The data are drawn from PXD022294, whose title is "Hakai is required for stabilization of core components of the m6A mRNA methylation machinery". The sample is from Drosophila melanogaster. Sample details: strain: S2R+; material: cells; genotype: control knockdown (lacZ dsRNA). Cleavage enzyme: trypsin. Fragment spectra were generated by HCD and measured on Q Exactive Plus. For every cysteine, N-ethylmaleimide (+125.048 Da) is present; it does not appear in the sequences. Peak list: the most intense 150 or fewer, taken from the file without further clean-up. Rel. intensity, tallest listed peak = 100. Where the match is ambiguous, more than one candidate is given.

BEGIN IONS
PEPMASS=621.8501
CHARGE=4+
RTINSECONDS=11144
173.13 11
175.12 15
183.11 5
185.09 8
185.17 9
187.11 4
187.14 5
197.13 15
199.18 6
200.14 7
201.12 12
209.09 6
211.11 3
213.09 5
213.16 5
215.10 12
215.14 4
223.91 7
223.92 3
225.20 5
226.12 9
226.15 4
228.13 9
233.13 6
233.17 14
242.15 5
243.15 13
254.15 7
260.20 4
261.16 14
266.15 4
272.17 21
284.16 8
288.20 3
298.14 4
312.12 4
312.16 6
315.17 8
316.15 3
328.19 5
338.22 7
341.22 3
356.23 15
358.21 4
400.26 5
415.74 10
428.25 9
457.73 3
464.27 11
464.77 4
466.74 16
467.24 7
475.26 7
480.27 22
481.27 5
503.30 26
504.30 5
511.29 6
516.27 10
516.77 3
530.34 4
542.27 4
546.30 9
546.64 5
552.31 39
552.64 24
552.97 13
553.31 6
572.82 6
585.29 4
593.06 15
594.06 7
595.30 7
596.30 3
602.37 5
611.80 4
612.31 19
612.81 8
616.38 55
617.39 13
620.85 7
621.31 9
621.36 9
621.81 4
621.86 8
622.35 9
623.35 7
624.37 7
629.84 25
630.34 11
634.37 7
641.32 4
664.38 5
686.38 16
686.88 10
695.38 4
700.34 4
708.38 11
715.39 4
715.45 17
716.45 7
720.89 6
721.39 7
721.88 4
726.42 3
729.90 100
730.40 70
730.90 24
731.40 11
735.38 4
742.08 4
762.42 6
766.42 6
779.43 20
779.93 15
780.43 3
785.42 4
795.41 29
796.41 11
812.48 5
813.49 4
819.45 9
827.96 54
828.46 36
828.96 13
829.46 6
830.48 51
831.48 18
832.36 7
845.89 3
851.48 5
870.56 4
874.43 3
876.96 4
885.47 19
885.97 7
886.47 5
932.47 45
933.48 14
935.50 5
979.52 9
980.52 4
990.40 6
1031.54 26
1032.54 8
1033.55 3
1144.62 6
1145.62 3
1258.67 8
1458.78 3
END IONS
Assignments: y1 +R 175.12, y2 +P 272.17, y4 +AH 480.27, y5 +D 595.30, y6 +L 708.38, y7 +S 795.41, y8 +H 932.47, y8++ 466.74, y9 +V 1031.54, y9++ 516.27, y10 +I 1144.62, y10++ 572.82, y11 +N 1258.67, y11++ 629.84, y12++ +L 686.38, y13 +S 1458.78, y13++ 729.90, y14++ +V 779.43, y15++ +P 827.96, y15+++ 552.31, y16++ +D 885.47, b2 +NK 243.15, b3 +I 356.23, b4 +F 503.30, b5 +I 616.38, b6 +V 715.45, b7 +D 830.48, b7++ 415.74, b8++ +P 464.27, y8-H2O++ 457.73, y13-H2O++ 720.89, y15-NH3++ 819.45, y16-NH3++ 876.96, b2-NH3 226.12, b3-H2O 338.22, int. SL-CO 173.13, int. SL-H2O 183.11, int. DP-CO 185.09, int. IV-CO 185.17, int. VS 187.11, int. PV 197.13, int. LN-CO 200.14, int. SL 201.12, int. DP 213.09, int. IV 213.16, int. VD 215.10, int. LN 228.13, int. IF-CO 233.17, int. IF 261.16, int. PVS-H2O 266.15, int. PVS 284.16, int. SLD-H2O 298.14, int. VDP 312.16, int. SLN 315.17, int. SLD 316.15, int. IVD 328.19, int. LNI 341.22, int. SLNI 428.25, int. FIVD 475.26, int. PVSLN 511.29, int. PVSLNI 624.37, b8++ M+1 464.77, y8++ M+1 467.24, y4 M+1 481.27, b4 M+1 504.30, y9++ M+1 516.77, y15+++ M+1 552.64, y15+++ M+2 552.97, y15+++ M+3 553.31, y5 M+1 596.30, b5 M+1 617.39, y11++ M+1 630.34, y12++ M+1 686.88, b6 M+1 716.45, y13-H2O++ M+1 721.39, y13++ M+1 730.40, y13++ M+2 730.90, y13++ M+3 731.40, y14++ M+1 779.93, y14++ M+2 780.43, y7 M+1 796.41, y15++ M+1 828.46, y15++ M+2 828.96, y15++ M+3 829.46, b7 M+1 831.48, y16++ M+1 885.97, y16++ M+2 886.47, y8 M+1 933.48, y9 M+1 1032.54, y9 M+2 1033.55, y10 M+1 1145.62
Peptide: NKIFIVDPVSLNIVHSLDAHPR
How sure: high, 99%
Molecular formula: C113H182N32O31
Monoisotopic mass: 2483.3649 Da
Error: +2.6 ppm
Intensity explained: 80%
Backbone bonds with an ion: 19 of 21
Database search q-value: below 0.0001
Precursor neutral mass: 2483.371 Da